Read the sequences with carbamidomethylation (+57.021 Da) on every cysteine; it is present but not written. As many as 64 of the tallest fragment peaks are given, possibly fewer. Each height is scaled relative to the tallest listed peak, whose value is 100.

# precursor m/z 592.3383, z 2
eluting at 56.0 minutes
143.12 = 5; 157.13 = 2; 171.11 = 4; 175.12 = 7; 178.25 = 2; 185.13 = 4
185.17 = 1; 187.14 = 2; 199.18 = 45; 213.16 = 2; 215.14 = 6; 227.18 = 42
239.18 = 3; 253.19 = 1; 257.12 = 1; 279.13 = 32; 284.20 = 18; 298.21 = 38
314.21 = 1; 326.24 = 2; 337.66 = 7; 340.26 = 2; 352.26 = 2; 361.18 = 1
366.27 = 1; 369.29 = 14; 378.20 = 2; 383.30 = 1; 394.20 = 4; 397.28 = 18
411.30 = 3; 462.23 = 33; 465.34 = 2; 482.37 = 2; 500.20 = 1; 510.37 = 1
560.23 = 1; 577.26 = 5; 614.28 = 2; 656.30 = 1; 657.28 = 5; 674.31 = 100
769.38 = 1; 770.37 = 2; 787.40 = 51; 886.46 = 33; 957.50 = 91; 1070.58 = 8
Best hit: ILAVLPDTGER
Reliability: 0.99
Precursor error: +1.0 ppm
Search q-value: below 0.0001
Order not fixed by the main ion series: G9-E10
Peaks accounted for:
- 175.12: y1
- 361.18: y3
- 462.23: y4
- 577.26: y5
- 674.31: y6
- 337.66: y6++
- 787.40: y7
- 394.20: y7++
- 886.46: y8
- 957.50: y9
- 1070.58: y10
- 227.18: b2
- 298.21: b3
- 397.28: b4
- 510.37: b5
- 560.23: y5-NH3
- 656.30: y6-H2O
- 657.28: y6-NH3
- 769.38: y7-H2O
- 770.37: y7-NH3
- 199.18: a2
- 369.29: a4
- 482.37: a5
- 143.12: int AV-CO
- 157.13: int LA-CO
- 171.11: int AV
- 185.13: int LA
- 185.17: int VL-CO
- 213.16: int VL
- 284.20: int LAV
- 500.20: int PDTGE

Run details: The specimen is from Moorella thermoacetica ATCC 39073. Sample details: strain: ATCC 39073. Digestion protease: trypsin. Run on Orbitrap Fusion Lumos, fragmented with HCD.